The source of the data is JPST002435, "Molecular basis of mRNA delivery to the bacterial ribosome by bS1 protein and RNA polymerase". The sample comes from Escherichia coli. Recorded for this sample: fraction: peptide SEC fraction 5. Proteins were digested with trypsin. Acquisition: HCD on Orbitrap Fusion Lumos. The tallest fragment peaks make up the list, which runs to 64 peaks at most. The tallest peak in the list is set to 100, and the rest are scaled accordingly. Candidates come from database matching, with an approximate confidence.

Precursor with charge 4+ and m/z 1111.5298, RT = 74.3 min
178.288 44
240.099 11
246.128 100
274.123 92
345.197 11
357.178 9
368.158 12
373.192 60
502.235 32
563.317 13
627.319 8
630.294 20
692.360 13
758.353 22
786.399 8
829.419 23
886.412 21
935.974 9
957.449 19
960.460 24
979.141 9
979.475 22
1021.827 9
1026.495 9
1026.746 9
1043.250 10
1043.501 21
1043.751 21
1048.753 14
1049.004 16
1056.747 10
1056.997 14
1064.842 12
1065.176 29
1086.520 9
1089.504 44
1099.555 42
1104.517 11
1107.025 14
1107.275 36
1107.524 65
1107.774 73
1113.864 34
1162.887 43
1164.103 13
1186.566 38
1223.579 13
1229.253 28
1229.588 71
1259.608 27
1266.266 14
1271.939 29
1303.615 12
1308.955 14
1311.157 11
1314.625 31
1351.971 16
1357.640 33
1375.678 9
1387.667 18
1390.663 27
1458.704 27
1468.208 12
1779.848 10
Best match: C[Carbamidomethyl]IVEQQQAFFEQGEEYMKPMVLADIAQAVEMHESTISR
How sure: confident, 99%
Close rivals: none close
Formula: C192H300N50O63S4
Share of listed intensity explained: 84%
Bonds covered: 22 of 37
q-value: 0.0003
Observed mass: 4442.090 Da
Fragment assignments:
246.128	a2
274.123	b2
345.197	a3
357.178	int. VEQ
373.192	b3
502.235	b4
563.317	y5
627.319	int. PMVLAD
630.294	b5
692.360	y6
758.353	b6
786.399	y14++
829.419	y7
886.412	b7
935.974	y17++
957.449	b8
960.460	y8
979.141	y26+++
979.475	y26+++ 13C
1021.827	y27+++
1043.250	y36++++
1043.501	y36++++ 13C
1043.751	y36++++ 13C2
1064.842	y28+++
1065.176	y28+++ 13C
1089.504	y9
1099.555	y20++
1104.517	b9
1107.025	precursor-H2O++++
1107.275	precursor-NH3++++
1107.524	precursor-NH3++++ 13C
1107.774	precursor-NH3++++ 13C2
1113.864	y29+++
1162.887	y30+++
1186.566	y31+++
1229.253	y32+++
1229.588	y32+++ 13C
1259.608	y11
1271.939	y33+++
1314.625	y34+++
1357.640	y35+++
1387.667	y12
1390.663	y36+++
1458.704	y13
1468.208	y26++